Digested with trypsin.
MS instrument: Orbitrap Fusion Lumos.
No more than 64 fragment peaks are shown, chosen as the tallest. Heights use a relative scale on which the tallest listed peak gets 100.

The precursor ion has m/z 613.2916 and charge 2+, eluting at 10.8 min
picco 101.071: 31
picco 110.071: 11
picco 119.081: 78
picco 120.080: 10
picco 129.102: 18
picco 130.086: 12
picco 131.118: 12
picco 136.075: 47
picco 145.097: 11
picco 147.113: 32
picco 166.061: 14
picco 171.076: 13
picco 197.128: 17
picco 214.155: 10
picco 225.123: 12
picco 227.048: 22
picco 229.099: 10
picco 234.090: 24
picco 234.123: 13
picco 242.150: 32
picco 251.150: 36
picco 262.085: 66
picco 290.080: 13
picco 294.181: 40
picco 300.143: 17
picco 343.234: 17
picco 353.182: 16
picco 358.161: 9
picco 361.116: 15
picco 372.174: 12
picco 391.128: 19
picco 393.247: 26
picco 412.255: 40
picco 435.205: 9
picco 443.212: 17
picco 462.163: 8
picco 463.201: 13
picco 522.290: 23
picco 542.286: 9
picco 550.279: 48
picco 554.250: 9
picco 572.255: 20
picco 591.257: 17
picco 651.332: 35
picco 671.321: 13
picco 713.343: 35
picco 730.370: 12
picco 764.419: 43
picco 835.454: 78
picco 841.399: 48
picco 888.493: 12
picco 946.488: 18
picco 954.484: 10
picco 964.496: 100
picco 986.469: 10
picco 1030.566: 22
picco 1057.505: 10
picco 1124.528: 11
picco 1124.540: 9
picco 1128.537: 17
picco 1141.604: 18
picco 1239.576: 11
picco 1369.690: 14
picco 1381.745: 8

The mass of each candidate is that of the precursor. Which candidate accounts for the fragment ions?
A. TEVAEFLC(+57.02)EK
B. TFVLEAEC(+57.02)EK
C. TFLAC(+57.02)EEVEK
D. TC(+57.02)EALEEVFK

Answer: D
Totals of matched b and y ions: 2 for A, 2 for B, 2 for C and 12 for D.

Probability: 99%
Annotation: y8 (964.496), y7 (835.454), b2 (262.085), y6 (764.419), y2 (294.181), y5 (651.332), y1 (147.113), y3 (393.247), a2 (234.090), y4 (522.290), b3 (391.128), y1-H2O (129.102), y8-H2O (946.488), int. EALE (443.212), int. C(+57.02)EA (361.116), y1-NH3 (130.086), int. LEE (372.174), y9 (1124.528), immonium F (120.080), int. EEV (358.161), y9-NH3 2+ (554.250), b4 (462.163)